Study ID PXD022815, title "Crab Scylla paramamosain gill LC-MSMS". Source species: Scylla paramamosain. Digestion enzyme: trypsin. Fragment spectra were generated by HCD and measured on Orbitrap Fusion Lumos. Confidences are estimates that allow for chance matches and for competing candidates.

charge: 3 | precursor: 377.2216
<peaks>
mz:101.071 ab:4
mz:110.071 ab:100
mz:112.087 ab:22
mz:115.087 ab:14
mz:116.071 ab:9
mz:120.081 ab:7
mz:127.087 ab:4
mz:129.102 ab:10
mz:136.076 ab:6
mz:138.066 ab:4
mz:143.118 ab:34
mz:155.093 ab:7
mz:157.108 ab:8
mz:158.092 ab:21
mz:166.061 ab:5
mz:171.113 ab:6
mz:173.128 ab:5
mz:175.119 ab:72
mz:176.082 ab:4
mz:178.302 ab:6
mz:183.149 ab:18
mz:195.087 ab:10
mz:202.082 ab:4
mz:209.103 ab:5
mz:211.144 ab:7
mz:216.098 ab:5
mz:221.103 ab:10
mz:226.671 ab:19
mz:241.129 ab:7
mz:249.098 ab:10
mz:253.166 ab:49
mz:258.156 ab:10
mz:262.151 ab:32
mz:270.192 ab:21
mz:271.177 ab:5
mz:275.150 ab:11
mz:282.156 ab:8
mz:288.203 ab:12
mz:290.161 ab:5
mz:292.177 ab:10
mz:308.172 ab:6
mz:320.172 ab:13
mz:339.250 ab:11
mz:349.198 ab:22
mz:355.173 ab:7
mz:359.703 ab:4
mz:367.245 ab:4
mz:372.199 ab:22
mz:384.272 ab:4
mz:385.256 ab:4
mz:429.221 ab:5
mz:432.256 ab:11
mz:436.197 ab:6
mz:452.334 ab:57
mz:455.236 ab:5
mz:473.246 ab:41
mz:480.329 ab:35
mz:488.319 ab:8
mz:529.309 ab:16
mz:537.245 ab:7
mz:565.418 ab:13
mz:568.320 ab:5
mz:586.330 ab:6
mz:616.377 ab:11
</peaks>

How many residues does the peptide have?
The peptide is 9 residues long.

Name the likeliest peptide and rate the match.
LRPILTNM[+15.9949]R
Confidence in the match: almost certain

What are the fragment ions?
175.119  y1 +R
436.197  y3 +NM[+15.9949]
537.245  y4 +T
270.192  b2 +LR
367.245  b3 +P
480.329  b4 +I
157.108  y1-H2O
158.092  y1-NH3
258.156  y2-CH4SO
372.199  y3-CH4SO
473.246  y4-CH4SO
586.330  y5-CH4SO
253.166  b2-NH3
127.087  b2-NH3++
288.203  b5-H2O++
339.250  a3
452.334  a4
112.087  immonium R-NH3

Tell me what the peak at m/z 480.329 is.
m/z: 480.329 | Ion: b4 | Description: the first 4 residues (LRPI), charge 1+

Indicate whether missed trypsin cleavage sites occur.
The peptide contains none.

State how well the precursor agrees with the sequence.
The m/z calculates to 377.2219, so the error is -0.7 ppm.